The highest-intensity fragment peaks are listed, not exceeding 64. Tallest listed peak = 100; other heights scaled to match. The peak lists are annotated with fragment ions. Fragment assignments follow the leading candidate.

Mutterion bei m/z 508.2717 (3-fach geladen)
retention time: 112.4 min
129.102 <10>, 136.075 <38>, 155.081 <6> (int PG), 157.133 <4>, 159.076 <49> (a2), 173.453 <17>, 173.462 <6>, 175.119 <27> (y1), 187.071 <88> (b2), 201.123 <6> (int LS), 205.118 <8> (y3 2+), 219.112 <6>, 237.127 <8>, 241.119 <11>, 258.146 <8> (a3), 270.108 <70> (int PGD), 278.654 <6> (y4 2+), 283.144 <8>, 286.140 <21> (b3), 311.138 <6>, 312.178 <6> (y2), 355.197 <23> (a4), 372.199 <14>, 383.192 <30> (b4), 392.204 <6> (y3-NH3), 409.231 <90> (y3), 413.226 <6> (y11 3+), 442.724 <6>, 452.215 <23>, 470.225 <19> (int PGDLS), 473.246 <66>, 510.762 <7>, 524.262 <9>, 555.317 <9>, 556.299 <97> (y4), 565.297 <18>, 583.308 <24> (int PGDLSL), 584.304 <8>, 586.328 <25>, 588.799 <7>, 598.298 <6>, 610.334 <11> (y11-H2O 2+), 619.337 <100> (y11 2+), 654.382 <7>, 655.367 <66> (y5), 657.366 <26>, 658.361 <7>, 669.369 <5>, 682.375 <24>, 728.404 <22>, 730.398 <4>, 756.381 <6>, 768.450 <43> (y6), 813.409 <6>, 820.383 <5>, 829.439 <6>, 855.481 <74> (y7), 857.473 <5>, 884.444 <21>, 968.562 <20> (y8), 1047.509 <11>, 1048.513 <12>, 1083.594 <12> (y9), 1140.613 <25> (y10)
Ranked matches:
1) DAVPGDLSLVFPHR (99%)
Modifications: none; Chemical formula: C69H107N19O20; Explained intensity: 66%; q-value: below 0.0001

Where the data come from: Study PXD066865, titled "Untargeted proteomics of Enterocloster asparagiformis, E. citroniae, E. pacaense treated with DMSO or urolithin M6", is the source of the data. Experimental condition: material: cell lysate; treatment: vehicle (DMSO); time: 4 h. Digestion of the proteins employed trypsin. Instrument = Orbitrap Fusion.